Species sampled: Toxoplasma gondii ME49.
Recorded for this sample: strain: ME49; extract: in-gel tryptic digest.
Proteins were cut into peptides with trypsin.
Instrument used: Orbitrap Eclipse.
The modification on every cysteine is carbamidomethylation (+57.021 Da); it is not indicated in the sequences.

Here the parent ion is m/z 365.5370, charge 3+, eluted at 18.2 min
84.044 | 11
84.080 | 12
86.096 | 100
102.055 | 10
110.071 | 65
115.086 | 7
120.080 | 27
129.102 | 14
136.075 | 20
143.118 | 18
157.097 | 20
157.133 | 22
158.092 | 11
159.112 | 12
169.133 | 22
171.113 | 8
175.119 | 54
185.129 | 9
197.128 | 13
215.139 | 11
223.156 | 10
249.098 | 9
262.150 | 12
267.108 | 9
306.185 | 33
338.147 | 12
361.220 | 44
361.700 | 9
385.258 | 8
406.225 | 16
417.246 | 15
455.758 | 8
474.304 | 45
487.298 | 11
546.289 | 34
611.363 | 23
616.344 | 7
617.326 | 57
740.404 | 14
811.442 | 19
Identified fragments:
  84.044 imm E-H2O
  86.096 imm L/I
  102.055 imm E
  110.071 imm H
  143.118 int. VA-CO
  157.097 a2
  158.092 y1-NH3
  169.133 int. PV-CO
  171.113 int. VA
  175.119 y1
  197.128 int. PV
  249.098 int. EH-H2O
  262.150 y2
  267.108 int. EH
  306.185 y5^2+
  338.147 int. AEH
  361.220 y3
  361.700 y6-H2O^2+
  406.225 y7^2+
  455.758 y8^2+
  474.304 y4
  611.363 y5
  740.404 y6
  811.442 y7
Sequence: SPVAEHIVSR
Chance of being right: 0.99
Modifications: none | Mass error: +1.1 ppm | Matched intensity: 68% | Bond coverage: 8 of 9 | Neutral mass: 1093.589 Da | Residues whose order the peaks leave open: S1-P2